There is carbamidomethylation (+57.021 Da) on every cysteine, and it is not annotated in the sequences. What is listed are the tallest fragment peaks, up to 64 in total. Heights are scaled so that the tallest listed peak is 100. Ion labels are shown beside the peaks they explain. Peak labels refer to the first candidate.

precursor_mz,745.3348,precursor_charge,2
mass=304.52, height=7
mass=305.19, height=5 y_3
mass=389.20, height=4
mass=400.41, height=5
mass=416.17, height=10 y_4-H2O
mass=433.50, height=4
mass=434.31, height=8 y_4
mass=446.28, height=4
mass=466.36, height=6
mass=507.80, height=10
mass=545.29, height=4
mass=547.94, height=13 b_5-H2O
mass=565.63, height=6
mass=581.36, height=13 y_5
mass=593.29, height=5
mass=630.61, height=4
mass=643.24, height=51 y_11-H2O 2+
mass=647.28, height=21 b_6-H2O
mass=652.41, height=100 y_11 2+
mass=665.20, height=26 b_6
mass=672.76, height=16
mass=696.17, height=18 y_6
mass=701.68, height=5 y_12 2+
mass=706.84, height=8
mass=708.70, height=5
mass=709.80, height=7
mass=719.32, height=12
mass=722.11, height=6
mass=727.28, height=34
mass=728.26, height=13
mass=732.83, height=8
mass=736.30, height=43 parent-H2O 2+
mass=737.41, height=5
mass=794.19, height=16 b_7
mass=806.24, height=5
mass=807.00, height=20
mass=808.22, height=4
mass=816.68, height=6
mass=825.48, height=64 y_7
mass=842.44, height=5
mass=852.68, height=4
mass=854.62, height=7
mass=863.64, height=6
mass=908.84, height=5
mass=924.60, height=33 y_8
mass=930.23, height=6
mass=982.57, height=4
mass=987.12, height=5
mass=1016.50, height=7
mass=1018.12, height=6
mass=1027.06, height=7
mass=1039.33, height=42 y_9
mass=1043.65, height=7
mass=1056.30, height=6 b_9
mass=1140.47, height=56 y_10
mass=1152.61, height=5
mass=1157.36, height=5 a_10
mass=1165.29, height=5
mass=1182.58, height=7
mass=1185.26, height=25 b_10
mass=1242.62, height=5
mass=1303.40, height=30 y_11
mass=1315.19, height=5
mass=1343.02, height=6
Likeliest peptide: SVYTDVEDFEGTK [99%]
Theoretical neutral mass: 1488.6620 Da | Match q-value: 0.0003

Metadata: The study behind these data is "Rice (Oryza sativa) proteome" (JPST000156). The sample analysed here came from Oryza sativa. Sample details: material: undifferentiated cultured cells; extract: tryptic digest; fraction: IEF fraction 1. Peptides were generated by digestion with trypsin. Instrument used: LTQ Orbitrap. Expect fragment mass errors of up to 0.5 m/z.